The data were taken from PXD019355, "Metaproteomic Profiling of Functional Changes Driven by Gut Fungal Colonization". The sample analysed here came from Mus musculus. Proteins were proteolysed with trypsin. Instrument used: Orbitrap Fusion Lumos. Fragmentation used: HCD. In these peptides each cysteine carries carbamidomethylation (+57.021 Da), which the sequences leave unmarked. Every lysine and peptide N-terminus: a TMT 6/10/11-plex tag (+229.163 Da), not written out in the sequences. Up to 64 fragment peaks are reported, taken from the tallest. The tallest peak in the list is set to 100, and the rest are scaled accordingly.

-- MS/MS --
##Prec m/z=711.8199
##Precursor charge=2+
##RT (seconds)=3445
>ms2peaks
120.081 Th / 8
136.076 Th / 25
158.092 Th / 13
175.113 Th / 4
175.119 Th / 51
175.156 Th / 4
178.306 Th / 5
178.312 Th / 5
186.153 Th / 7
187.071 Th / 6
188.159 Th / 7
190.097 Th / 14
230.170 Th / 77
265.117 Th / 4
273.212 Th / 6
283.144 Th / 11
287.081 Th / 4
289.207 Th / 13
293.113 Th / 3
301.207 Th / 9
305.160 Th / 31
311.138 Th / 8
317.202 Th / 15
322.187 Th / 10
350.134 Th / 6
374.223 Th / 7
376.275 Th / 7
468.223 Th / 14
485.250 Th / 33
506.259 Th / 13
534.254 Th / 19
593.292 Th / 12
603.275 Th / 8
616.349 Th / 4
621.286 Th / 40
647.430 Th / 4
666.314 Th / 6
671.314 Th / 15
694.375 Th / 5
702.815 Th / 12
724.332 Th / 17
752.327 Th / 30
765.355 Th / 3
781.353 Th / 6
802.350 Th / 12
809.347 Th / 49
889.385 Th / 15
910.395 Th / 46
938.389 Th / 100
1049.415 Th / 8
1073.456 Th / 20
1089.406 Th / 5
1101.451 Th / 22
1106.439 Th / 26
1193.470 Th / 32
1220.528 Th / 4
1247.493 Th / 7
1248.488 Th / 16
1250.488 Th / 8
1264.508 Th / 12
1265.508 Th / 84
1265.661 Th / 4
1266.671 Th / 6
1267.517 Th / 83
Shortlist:
  SGCSMGEYFR (almost certain, 99%)
Mods: only the fixed ones
Chemical formula: C57[13C]4H92N15[15N]O19S2
Calculated monoisotopic mass: 1421.6271 Da
Precursor mass error: -1.3 ppm
Intensity explained: 70%
Bonds covered: 9 of 9
Protein match: ATP synthase F(1) complex subunit alpha, mitochondrial (Atp5f1a, Q03265)
Taxon: Mus musculus
Precursor neutral mass: 1421.625 Da
Order not shown by the fragments: none
Fragment assignments: y(1) = 175.119, y(2) = 322.187, y(3) = 485.250, y(5) = 671.314, y(6) = 802.350, y(7) = 889.385, y(8) = 1049.415, y(9) = 1106.439, b(1) = 317.202, b(2) = 374.223, b(3) = 534.254, b(4) = 621.286, b(5) = 752.327, b(6) = 809.347, b(7) = 938.389, b(8) = 1101.451, y(1)-NH3 = 158.092, y(2)-NH3 = 305.160, y(3)-NH3 = 468.223, y(9)-NH3 = 1089.406, b(4)-H2O = 603.275, a(1) = 289.207, a(3) = 506.259, a(4) = 593.292, a(5) = 724.332, a(6) = 781.353, a(7) = 910.395, a(8) = 1073.456, precursor-H2O++ = 702.815, internal GE = 187.071, internal EY-CO = 265.117, internal YF-CO = 283.144, internal EY = 293.113, internal YF = 311.138, internal GEY = 350.134, immonium F = 120.081, immonium Y = 136.076, intact tag = 230.170